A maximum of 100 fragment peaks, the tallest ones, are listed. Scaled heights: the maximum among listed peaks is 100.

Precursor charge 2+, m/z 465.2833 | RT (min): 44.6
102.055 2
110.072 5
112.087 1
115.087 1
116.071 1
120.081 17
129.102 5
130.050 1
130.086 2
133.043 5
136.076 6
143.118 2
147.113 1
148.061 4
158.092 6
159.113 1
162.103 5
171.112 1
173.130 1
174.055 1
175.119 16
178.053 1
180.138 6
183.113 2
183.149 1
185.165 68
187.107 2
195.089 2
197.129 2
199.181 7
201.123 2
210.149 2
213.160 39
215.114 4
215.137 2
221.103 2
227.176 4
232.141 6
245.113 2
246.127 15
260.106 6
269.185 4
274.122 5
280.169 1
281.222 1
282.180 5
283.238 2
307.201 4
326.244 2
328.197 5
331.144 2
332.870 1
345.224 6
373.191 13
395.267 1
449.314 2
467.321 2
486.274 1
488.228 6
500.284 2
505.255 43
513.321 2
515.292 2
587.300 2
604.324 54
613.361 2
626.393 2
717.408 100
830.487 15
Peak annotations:
112.087 Imm-R-NH3
133.043 Imm-C(cam)
143.118 int(IG-CO)
158.092 y1-NH3
171.112 int(IG)
175.119 y1
185.165 a2
199.181 int(LL-CO)
213.160 b2
215.114 y2-NH3
227.176 int(LL)
232.141 y2
246.127 int(C[+57.0215]I-CO)
260.106 int(VC[+57.0215])
274.122 int(C[+57.0215]I)
326.244 b3
328.197 y3-NH3
331.144 int(C[+57.0215]IG)
345.224 y3
373.191 int(LVC[+57.0215])
486.274 int(LLVC[+57.0215])
488.228 y4-NH3
505.255 y4
587.300 y5-NH3
604.324 y5
717.408 y6
830.487 y7
Proposed peptide: VLLVC[+57.0215]IGR (99%)
Mods: carbamidomethylation on C5
Monoisotopic mass: 928.5528 Da
Explained intensity: 79%
Protein match: Dihydrolipoyl dehydrogenase, mitochondrial (Dld, O08749)
Species: Mus musculus
Peptide ends: one end was not made by the enzyme
Residues whose order the peaks leave open: none

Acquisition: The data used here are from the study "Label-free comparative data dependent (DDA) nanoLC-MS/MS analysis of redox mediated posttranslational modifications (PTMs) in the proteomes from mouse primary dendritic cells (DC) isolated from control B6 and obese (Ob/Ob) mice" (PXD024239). Sample organism: Mus musculus. The protein sample was treated with trypsin for digestion. The data come from Q Exactive HF.